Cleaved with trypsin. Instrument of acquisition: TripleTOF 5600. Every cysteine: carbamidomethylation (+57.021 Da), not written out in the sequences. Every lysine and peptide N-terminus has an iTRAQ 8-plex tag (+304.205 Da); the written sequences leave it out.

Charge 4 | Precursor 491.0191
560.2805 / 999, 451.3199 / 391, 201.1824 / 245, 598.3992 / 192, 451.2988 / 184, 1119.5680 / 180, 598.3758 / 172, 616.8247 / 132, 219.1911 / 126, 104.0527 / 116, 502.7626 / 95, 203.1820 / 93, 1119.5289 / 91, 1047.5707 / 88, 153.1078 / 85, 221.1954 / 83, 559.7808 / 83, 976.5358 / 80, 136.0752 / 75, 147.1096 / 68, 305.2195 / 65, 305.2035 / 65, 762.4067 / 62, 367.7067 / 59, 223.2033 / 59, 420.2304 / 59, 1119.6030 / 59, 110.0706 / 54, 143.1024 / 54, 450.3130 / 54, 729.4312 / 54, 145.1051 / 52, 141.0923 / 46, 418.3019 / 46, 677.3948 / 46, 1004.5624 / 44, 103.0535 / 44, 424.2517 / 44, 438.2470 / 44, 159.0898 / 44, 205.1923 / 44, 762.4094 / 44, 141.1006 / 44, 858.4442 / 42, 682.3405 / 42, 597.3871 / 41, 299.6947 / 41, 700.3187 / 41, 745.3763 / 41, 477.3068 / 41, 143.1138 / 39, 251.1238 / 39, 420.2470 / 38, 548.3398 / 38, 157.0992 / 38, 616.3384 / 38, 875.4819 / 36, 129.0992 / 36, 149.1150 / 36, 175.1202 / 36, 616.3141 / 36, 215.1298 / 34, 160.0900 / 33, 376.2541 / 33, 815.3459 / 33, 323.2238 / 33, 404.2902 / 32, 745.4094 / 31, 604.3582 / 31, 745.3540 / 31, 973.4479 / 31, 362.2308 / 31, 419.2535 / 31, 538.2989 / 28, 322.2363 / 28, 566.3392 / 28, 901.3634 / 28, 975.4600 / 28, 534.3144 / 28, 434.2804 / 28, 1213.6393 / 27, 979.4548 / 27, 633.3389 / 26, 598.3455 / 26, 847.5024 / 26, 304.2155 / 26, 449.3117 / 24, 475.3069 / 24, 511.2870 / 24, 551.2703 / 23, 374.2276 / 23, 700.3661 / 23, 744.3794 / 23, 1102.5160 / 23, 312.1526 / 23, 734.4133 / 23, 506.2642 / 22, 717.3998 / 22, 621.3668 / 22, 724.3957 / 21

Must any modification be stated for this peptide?
No, none.

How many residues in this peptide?
It contains 11 residues.

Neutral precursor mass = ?
By the relation M = (m/z − 1.00728) × 4, M is 1960.047 Da.

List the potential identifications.
DRGELEDIMFK, 0.99

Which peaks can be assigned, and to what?
104.0527 -> immonium M | 299.6947 -> y2++ | 420.2470 -> b1+ | 438.2470 -> b5++ | 451.3199 -> y1+ | 502.7626 -> b6++ | 548.3398 -> a2+ | 551.2703 -> b7-H2O++ | 560.2805 -> b7++ | 598.3758 -> y2+ | 616.3384 -> b3-NH3+ | 616.8247 -> b8++ | 682.3405 -> b9++ | 729.4312 -> y3+ | 734.4133 -> a4+ | 744.3794 -> b4-H2O+ | 745.3763 -> b4-NH3+ | 762.4067 -> b4+ | 762.4094 -> y10-H2O++ | 875.4819 -> b5+ | 1102.5160 -> b7-NH3+ | 1119.5680 -> b7+

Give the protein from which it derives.
Uncharacterized protein (Ahy_A08g037583, A0A445BRA4), residues 269 to 279 (not unique: other genes encoding it, 1).

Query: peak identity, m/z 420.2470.
At m/z 420.2470 the ion is b1+, which denotes the first residue (D), charge 1+.

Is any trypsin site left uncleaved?
1, C-terminal to R2.

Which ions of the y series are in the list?
y1, y2 and y3.